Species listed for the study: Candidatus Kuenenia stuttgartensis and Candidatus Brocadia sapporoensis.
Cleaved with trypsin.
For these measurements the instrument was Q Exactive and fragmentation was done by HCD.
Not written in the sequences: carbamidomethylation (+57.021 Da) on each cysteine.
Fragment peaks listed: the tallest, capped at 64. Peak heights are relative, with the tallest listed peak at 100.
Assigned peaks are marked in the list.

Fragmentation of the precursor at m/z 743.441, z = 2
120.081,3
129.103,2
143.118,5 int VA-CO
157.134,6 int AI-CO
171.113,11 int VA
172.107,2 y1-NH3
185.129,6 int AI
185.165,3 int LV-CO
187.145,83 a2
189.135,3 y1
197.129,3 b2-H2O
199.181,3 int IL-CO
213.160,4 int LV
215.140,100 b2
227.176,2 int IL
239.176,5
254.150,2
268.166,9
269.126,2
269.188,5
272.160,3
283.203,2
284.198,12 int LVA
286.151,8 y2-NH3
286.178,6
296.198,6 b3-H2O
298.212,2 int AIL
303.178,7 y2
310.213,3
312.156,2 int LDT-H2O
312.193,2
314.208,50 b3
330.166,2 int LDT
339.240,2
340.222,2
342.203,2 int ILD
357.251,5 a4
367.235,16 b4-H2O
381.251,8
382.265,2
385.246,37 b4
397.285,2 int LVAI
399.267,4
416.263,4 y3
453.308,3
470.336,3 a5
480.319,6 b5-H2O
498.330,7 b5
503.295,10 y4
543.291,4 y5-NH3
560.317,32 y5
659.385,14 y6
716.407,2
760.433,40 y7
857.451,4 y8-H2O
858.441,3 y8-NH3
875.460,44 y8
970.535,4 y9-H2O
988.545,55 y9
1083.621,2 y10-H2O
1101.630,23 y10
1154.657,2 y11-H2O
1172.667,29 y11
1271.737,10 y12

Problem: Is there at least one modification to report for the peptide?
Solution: Yes, the peptide bears methylation on R14.

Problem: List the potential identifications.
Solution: TLVAILDTVGSINR[Methyl] (probable)

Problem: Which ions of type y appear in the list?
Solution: y1, y2, y3, y4, y5, y6, y7, y8, y9, y10, y11 and y12.

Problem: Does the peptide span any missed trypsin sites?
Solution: It has none.

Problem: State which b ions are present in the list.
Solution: b2, b3, b4 and b5.